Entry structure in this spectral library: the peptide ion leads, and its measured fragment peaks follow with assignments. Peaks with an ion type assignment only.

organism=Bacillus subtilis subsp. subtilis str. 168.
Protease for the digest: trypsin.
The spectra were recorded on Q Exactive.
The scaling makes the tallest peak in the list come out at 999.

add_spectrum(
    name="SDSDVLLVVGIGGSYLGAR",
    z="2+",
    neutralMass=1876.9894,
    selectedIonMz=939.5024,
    data=[(950.5030,999,"y10"),(1049.5767,740,"y11"),(780.4015,551,"y8"),(1148.6462,341,"y12"),(1261.7211,264,"y13"),(617.2769,215,"b6"),(893.4781,210,"y9"),(405.1251,190,"b4"),(504.1926,183,"b5"),(1374.8030,161,"y14"),(302.1340,156,"int SDV"),(730.3597,149,"b7"),(175.1186,140,"y1"),(387.1135,114,"b4-H2O"),(723.3746,111,"y7"),(599.2610,106,"b6-H2O"),(203.0665,95,"b2"),(415.2200,91,"int SDVL"),(829.4281,76,"b8"),(326.2441,72,"int VLL"),(486.1787,71,"b5-H2O"),(213.1597,64,"int VL"),(712.3480,61,"b7-H2O"),(227.1764,58,"int LL"),(303.1772,51,"y3"),(136.0749,49,"immonium Y"),(199.1802,43,"int LL-CO"),(417.1634,43,"int DSDV"),(666.3554,42,"y6"),(441.2672,36,"int DVLL")]
)
Certainty: secure, 99%

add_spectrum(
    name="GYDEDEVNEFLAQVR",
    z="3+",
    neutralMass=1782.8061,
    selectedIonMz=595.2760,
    data=[(473.2841,999,"y4"),(120.0811,799,"immonium F"),(193.0975,671,"a2"),(586.3681,665,"y5"),(136.0755,524,"immonium Y"),(733.4346,312,"y6"),(245.0770,272,"int DE"),(402.2448,179,"y3"),(175.1188,176,"y1"),(221.0911,174,"b2"),(862.4741,133,"y7"),(102.0555,120,"immonium E"),(976.5210,102,"y8"),(360.1041,57,"int DED"),(244.0936,57,"int NE"),(217.0803,54,"int DE-CO"),(200.1030,51,"int AQ"),(274.1898,48,"y2")]
)
Certainty: secure, 99%